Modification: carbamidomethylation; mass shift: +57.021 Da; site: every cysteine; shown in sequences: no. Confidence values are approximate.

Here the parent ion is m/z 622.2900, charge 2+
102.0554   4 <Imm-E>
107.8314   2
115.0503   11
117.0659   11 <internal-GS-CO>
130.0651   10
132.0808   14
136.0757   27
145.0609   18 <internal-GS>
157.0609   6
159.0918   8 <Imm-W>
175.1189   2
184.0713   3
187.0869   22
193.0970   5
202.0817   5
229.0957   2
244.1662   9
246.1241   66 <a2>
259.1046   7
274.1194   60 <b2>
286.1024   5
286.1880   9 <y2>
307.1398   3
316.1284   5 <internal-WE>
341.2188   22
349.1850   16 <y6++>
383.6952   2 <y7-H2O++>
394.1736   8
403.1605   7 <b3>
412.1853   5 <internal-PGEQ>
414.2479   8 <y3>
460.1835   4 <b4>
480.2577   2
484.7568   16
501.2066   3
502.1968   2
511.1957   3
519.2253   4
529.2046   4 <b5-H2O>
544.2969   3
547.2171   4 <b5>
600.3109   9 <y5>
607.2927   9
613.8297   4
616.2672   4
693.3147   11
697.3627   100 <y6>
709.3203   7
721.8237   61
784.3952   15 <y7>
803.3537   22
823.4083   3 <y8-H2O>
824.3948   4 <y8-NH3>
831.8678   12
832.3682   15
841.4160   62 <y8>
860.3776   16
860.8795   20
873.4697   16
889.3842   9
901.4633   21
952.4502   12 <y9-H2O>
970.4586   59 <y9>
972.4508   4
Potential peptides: {"SWEGSPGEQPR(me)": "very high, 99%"}
Mods: methylation on R11
Calculated monoisotopic mass: 1242.5629 Da
Mass error: +2.0 ppm
Cleavages seen: 7 of 10
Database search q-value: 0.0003
Species: Homo sapiens
Precursor neutral mass: 1242.565 Da
Order not fixed by the main ion series: S1-W2, G7-E8, P10-R11

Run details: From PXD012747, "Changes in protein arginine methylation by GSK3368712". Taxonomy: Homo sapiens. Protease for the digest: trypsin. The technique used to fragment the peptides was HCD.